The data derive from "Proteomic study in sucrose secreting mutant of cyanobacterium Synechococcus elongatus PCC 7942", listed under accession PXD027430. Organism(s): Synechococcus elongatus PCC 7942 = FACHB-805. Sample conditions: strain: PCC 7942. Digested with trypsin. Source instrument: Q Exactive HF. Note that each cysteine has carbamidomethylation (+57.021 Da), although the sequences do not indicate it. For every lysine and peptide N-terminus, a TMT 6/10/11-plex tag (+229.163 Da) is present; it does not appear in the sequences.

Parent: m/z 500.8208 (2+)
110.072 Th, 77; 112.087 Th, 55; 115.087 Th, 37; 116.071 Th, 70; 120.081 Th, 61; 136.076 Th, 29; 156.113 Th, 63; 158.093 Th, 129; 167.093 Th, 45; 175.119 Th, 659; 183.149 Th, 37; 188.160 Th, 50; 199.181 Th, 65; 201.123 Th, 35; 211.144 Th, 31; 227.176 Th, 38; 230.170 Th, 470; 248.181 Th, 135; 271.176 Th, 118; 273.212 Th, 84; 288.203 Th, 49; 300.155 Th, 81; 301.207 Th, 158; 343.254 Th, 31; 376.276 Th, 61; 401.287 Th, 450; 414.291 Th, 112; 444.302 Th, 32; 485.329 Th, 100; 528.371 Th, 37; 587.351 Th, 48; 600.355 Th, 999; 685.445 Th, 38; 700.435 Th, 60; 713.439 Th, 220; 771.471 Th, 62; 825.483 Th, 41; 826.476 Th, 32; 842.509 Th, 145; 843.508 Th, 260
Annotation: 112.087 is immonium R-NH3 | 158.093 is y1-NH3+ | 175.119 is y1+ | 199.181 is II-CO internal | 227.176 is II internal | 230.170 is intact tag | 271.176 is y2-NH3+ | 273.212 is a1+ | 288.203 is y2+ | 300.155 is LAD internal | 301.207 is b1+ | 401.287 is y3+ | 414.291 is b2+ | 485.329 is b3+ | 587.351 is y5+ | 600.355 is b4+ | 685.445 is a5+ | 700.435 is y6+ | 713.439 is b5+
Plausible peptides:
  ALADIIR, probability 0.99
Mods: only the fixed ones
Formula: C42[13C]4H82N11[15N]O12
Calculated mass: 999.6280 Da
Precursor error: -0.9 ppm
Share of listed intensity explained: 74%